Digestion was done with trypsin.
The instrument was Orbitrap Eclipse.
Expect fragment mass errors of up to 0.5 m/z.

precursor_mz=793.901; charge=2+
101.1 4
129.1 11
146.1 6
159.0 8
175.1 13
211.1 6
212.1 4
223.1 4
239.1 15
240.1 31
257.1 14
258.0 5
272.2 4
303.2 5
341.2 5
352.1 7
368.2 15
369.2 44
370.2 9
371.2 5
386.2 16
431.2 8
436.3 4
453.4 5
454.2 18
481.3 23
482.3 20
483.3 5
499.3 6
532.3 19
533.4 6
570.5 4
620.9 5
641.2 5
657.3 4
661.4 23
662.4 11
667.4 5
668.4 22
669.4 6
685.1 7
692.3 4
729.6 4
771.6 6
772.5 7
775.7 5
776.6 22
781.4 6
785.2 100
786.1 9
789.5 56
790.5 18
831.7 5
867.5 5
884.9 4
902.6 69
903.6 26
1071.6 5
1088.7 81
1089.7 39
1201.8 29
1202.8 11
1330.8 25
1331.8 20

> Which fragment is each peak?
101.1 (a1), 159.0 (immonium W), 175.1 (y1), 239.1 (b2-H2O), 240.1 (b2-NH3), 257.1 (b2), 303.2 (y2), 368.2 (b3-H2O), 369.2 (b3-NH3), 370.2 (b3-NH3 13C), 386.2 (b3), 431.2 (y3), 481.3 (b4-H2O), 499.3 (b4), 532.3 (y4), 533.4 (y4 13C), 657.3 (a5), 661.4 (y5), 662.4 (y5 13C), 667.4 (b5-H2O), 668.4 (b5-NH3), 669.4 (b5-NH3 13C), 771.6 (y6-H2O), 772.5 (y6-NH3), 781.4 (b6-NH3), 785.2 (precursor-H2O++), 789.5 (y6), 790.5 (y6 13C), 902.6 (y7), 903.6 (y7 13C), 1071.6 (y8-NH3), 1088.7 (y8), 1089.7 (y8 13C), 1201.8 (y9), 1202.8 (y9 13C), 1330.8 (y10), 1331.8 (y10 13C)

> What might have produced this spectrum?
1. QQEIWLQETQQR (99%)

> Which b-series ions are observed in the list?
b2, b3 and b4.

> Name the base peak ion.
Ion: precursor-H2O++. m/z: 785.2. Corresponds to the whole peptide after loss of water.

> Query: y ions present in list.
y1, y2, y3, y4, y5, y6, y7, y8, y9 and y10.

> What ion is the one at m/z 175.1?
Identity of m/z 175.1: y1 - the last residue (R), charge 1+.